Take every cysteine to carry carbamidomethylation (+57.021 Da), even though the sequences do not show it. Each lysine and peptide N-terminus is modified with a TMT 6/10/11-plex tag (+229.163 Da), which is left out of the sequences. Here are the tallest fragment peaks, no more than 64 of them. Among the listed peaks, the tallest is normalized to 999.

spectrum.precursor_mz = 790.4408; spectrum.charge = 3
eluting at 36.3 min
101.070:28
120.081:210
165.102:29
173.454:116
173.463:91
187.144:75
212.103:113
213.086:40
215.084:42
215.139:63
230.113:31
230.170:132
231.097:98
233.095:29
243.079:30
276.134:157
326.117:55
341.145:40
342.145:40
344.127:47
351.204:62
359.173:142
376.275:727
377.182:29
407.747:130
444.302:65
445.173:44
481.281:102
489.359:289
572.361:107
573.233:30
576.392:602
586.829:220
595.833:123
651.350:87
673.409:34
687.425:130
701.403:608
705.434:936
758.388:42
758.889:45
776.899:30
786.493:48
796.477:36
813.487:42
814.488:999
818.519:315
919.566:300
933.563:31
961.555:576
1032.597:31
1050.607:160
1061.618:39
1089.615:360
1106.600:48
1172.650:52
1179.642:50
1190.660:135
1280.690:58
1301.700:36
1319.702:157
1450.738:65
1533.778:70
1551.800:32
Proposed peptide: TLQEIFQTEMTIESIK 0.99
Formula: C100[13C]8H179N21[15N]2O33S | Precursor error: +1.7 ppm | Explained intensity: 85% | Organism: Homo sapiens | Order not fixed by the main ion series: T1-L2
What each peak is: 376.275 = y1, 489.359 = y2, 576.392 = y3, 705.434 = y4, 818.519 = y5, 919.566 = y6, 1050.607 = y7, 1179.642 = y8, 1280.690 = y9, 444.302 = b2, 572.361 = b3, 701.403 = b4, 814.488 = b5, 961.555 = b6, 1089.615 = b7, 1190.660 = b8, 1319.702 = b9, 1450.738 = b10, 1551.800 = b11, 687.425 = y4-H2O, 1032.597 = y7-H2O, 796.477 = b5-H2O, 1172.650 = b8-H2O, 1301.700 = b9-H2O, 1533.778 = b11-H2O, 673.409 = a4, 786.493 = a5, 933.563 = a6, 1061.618 = a7, 187.144 = internal TI-CO, 212.103 = internal QT-H2O, 213.086 = internal TE-H2O, 215.084 = internal MT-H2O, 215.139 = internal TI, 230.113 = internal QT, 231.097 = internal TE, 233.095 = internal MT, 276.134 = internal FQ, 359.173 = internal FQT-H2O, 377.182 = internal FQT, 101.070 = imm Q, 120.081 = imm F, 230.170 = cleaved tag

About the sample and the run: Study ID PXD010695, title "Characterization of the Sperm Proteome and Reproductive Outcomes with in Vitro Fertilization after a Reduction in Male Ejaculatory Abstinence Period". Derived from Homo sapiens. Sample details: material: sperm from semen; clinical group: normal. Proteins were cut into peptides with trypsin. Acquired on Orbitrap Fusion with HCD.